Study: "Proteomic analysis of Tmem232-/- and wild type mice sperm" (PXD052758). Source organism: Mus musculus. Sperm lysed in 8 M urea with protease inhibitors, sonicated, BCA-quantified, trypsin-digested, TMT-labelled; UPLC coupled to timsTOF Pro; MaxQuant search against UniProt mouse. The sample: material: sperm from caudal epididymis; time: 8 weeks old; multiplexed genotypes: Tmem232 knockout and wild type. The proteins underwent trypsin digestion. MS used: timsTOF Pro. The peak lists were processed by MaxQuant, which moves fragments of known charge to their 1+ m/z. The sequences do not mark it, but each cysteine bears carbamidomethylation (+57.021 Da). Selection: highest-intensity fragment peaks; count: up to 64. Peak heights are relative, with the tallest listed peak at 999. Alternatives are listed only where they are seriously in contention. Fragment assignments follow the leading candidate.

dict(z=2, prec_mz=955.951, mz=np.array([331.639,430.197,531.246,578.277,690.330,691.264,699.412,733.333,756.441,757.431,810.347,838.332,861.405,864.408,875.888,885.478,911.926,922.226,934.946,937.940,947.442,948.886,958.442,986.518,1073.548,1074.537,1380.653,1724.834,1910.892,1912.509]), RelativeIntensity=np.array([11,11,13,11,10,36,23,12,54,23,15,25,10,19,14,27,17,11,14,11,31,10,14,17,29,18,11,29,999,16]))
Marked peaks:
mz,ion
699.412,y6
756.441,y7
885.478,y8
986.518,y9
1073.548,y10
1380.653,y12
1724.834,y15
430.197,b4
531.246,b5
691.264,b6
838.332,b7
911.926,y16-NH3²⁺
810.347,a7
947.442,prec-NH3²⁺
1910.892,prec
Best candidate: ADKDTCFSTEGPNLVTR
Estimated confidence: very strong
Molecular formula: C79H127N23O30S; Share of listed intensity explained: 87%; Backbone bonds with an ion: 9 of 16; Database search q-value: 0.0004; Source protein: Albumin (Alb, P07724); Residues: 586-602; Organism: Mus musculus; Measured neutral mass: 1909.887 Da; Stretches of unproven order: A1-D2, K3-D4, P12-R17